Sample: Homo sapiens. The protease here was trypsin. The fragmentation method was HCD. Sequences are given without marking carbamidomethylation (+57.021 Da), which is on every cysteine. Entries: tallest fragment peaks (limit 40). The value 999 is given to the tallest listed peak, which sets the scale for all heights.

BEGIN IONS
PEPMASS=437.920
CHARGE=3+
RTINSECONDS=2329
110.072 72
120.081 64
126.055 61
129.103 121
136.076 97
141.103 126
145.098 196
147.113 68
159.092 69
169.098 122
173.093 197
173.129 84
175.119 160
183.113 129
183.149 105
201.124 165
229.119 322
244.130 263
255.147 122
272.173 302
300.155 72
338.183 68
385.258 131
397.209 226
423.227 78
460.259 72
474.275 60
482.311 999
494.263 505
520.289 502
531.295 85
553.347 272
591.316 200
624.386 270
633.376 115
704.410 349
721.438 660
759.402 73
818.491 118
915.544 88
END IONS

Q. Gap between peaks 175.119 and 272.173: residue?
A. For a gap of 97.054, the match is proline (P), with residue mass 97.053.

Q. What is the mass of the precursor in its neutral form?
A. (m/z − 1.00728) × 3 = 1310.738 Da.

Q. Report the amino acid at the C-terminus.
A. R = arginine.

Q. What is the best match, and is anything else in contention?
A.
1. LDAPPPPAAPLPR [very high, 99%]

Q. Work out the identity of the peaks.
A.
internal-AP-CO 141.103
internal-AP 169.098
y1 175.119
a2 201.124
b2 229.119
y2-NH3 255.147
y2 272.173
b3 300.155
y3 385.258
b4 397.209
internal-PPPPA 460.259
y4 482.311
b5 494.263
internal-PPPPAA 531.295
y5 553.347
b6 591.316
y6 624.386
y7-NH3 704.410
y7 721.438
b8 759.402
y8 818.491
y9 915.544

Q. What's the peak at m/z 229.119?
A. Peak at m/z 229.119, assigned b2: the first 2 residues (LD), charge 1+.

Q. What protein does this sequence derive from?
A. Sortilin (SORT1, Q99523), residues 37 to 49.